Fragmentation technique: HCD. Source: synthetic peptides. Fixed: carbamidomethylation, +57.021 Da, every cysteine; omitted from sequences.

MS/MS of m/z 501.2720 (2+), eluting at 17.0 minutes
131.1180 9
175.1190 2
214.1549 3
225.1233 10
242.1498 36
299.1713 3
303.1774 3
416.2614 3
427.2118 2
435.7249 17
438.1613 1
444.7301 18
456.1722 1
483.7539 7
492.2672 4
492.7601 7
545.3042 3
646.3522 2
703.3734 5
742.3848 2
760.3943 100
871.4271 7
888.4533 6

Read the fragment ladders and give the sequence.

A neutral mass of 1000.529 Da follows from the precursor at m/z 501.2720 with charge 2+.

y series (read from the C-terminus; start 19.018, water plus a proton):
y1 175.1190: +156.1012 = R
y2 303.1774: +128.0584 = Q
y3 416.2614: +113.0840 = L/I
y4 545.3042: +129.0428 = E
y5 646.3522: +101.0480 = T
y6 703.3734: +57.0212 = G
y7 760.3943: +57.0209 = G
y8 888.4533: +128.0590 = Q
Gap between the last y ion and the whole peptide (MH+): 113.08 = L/I

b series, read from the N-terminus, beginning at a proton (1.007):
b2 242.1498: +241.1425 = perhaps L/I + Q (order unknown)
b3 299.1713: +57.0215 = G

Answer: the peptide is IQGGTEIQR, with calculated mass 1000.530 Da. Telling L from I takes more than these masses.

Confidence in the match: almost certain, 99%
Peak identities:
175.1190: y(1)
214.1549: a(2)
225.1233: b(2)-NH3
242.1498: b(2)
299.1713: b(3)
303.1774: y(2)
416.2614: y(3)
435.7249: y(8)-H2O++
444.7301: y(8)++
492.2672: prec-H2O++
492.7601: prec-NH3++
545.3042: y(4)
646.3522: y(5)
703.3734: y(6)
742.3848: y(7)-H2O
760.3943: y(7)
871.4271: y(8)-NH3
888.4533: y(8)